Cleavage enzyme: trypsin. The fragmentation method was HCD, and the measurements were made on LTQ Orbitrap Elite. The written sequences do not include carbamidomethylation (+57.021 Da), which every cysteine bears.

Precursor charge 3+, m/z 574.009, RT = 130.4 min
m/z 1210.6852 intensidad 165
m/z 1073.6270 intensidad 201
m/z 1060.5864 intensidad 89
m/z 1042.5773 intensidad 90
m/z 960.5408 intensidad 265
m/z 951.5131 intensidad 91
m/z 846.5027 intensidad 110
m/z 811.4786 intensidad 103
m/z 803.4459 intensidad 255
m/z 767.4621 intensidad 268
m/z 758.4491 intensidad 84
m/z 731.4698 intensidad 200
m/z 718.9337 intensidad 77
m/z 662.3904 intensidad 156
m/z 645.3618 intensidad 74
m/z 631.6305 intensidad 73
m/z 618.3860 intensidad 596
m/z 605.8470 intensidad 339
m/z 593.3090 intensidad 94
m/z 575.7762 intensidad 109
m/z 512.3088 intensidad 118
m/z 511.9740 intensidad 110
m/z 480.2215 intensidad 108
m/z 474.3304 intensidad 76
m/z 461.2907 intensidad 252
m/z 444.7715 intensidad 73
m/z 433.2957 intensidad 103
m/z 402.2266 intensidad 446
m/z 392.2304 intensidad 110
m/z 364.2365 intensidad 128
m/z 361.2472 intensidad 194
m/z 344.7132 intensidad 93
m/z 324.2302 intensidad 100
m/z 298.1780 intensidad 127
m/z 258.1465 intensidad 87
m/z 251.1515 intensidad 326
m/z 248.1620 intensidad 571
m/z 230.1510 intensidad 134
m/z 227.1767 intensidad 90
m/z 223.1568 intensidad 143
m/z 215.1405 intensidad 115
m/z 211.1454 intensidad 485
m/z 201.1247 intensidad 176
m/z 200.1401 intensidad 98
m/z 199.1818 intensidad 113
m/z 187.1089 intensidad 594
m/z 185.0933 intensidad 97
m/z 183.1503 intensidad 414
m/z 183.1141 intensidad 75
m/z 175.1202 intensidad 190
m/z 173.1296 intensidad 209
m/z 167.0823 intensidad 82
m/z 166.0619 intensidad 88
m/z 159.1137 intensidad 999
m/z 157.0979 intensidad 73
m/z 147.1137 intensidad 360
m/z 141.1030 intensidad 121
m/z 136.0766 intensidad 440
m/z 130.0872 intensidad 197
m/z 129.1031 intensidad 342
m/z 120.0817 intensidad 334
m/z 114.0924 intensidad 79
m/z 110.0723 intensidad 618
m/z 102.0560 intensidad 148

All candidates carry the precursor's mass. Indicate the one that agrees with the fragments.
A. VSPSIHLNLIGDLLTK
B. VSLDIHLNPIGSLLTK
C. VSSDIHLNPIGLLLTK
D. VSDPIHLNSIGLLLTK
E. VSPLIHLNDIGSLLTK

Best fit: E
Matching the b and y ions to the spectrum gives 7 for A, 8 for B, 6 for C, 6 for D and 15 for E.

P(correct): 99%
What each peak is: 110.0723: imm. H, 129.1031: y1-H2O, 130.0872: y1-NH3, 147.1137: y1, 157.0979: int. SP-CO, 159.1137: a2, 167.0823: int. SP-H2O, 173.1296: int. SL-CO, 183.1141: int. SL-H2O, 183.1503: int. PL-CO, 185.0933: int. SP, 187.1089: b2, 199.1818: int. LI-CO, 201.1247: int. SL, 211.1454: int. PL, 215.1405: int. LT, 223.1568: int. IH-CO, 227.1767: int. LI, 230.1510: y2-H2O, 248.1620: y2, 251.1515: int. IH, 258.1465: int. IGS, 298.1780: int. SPL, 324.2302: int. PLI, 361.2472: y3, 364.2365: int. LIH, 461.2907: int. PLIH, 474.3304: y4, 480.2215: int. HLND, 511.9740: y14^3+, 512.3088: y14^3+ isotope, 605.8470: y11^2+, 618.3860: y6, 662.3904: y12^2+, 718.9337: y13^2+, 731.4698: y7, 758.4491: y14-H2O^2+, 767.4621: y14^2+, 846.5027: y8, 960.5408: y9, 1073.6270: y10, 1210.6852: y11